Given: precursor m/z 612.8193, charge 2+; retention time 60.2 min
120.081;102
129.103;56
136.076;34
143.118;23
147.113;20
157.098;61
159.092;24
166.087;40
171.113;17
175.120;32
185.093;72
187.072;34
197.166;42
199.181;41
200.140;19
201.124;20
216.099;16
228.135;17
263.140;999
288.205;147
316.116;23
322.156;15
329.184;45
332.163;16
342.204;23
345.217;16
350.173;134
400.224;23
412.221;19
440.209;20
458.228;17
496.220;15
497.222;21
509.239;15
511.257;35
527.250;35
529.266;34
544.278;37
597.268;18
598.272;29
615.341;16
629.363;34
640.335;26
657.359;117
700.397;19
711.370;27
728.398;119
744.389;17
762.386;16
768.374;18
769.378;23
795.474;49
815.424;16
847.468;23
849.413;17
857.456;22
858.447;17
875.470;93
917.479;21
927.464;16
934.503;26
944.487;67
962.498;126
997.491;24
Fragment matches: 166.087 y1 +F, 263.140 y2 +P, 350.173 y3 +S, 200.140 b2 +KA, 329.184 b3 +E, 544.278 b5 +TN, 657.359 b6 +I, 728.398 b7 +A, 875.470 b8 +F, 962.498 b9 +S, 332.163 y3-H2O, 412.221 b4-H2O, 527.250 b5-NH3, 640.335 b6-NH3, 711.370 b7-NH3, 857.456 b8-H2O, 858.447 b8-NH3, 944.487 b9-H2O, 629.363 a6, 700.397 a7, 847.468 a8, 934.503 a9, 157.098 internal SP-CO, 185.093 internal SP, 216.099 internal TN, 228.135 internal NI, 400.224 internal TNIA, 458.228 internal ETNI, 120.081 immonium F
Candidate sequences: {"KAETNIAFSPF": 0.99}
Calculated monoisotopic mass: 1223.6186 Da
Matched intensity: 71%
Bonds covered: 8 of 10
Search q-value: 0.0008
From protein: Plasma protease C1 inhibitor (SERPING1, A0A6J2BVP3)
Location: 138-148

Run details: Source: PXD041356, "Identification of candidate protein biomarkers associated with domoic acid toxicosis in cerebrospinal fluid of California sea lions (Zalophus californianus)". The sample derives from Zalophus californianus. The sample: material: cerebrospinal fluid; setting: stranded animals in rehabilitation, collected post-mortem. Enzyme: trypsin. Instrument used: Orbitrap Fusion Lumos.